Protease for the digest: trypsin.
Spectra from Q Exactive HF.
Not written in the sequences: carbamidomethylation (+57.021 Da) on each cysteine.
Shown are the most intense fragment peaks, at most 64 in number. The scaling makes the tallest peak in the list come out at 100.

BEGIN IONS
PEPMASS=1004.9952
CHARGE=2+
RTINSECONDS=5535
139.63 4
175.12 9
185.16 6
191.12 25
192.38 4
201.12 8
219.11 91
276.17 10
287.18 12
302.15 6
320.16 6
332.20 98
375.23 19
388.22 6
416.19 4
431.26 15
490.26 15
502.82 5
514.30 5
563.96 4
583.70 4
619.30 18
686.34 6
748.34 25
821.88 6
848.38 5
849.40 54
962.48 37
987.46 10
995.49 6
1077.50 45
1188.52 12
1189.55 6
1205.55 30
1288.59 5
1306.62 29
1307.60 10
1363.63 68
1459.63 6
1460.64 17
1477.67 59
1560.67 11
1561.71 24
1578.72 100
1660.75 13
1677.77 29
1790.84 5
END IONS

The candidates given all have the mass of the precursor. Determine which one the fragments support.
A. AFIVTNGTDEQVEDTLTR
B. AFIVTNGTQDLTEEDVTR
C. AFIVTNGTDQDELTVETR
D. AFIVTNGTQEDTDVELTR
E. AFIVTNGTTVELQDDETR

Option: B; peptide: AFIVTNGTQDLTEEDVTR. The counts of b and y ions that match are 11 for A, 18 for B, 12 for C, 12 for D and 11 for E.

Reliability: confident, 99%
Labelled peaks:
- 175.12: y1+
- 191.12: a2+
- 201.12: internal-VT
- 219.11: b2+
- 276.17: y2+
- 332.20: b3+
- 375.23: y3+
- 431.26: b4+
- 490.26: y4+
- 514.30: b5-H2O+
- 619.30: y5+
- 686.34: b7-NH3+
- 748.34: y6+
- 849.40: y7+
- 962.48: y8+
- 1077.50: y9+
- 1188.52: y10-NH3+
- 1205.55: y10+
- 1288.59: y11-H2O+
- 1306.62: y11+
- 1363.63: y12+
- 1460.64: y13-NH3+
- 1477.67: y13+
- 1561.71: y14-NH3+
- 1578.72: y14+
- 1660.75: y15-NH3+
- 1677.77: y15+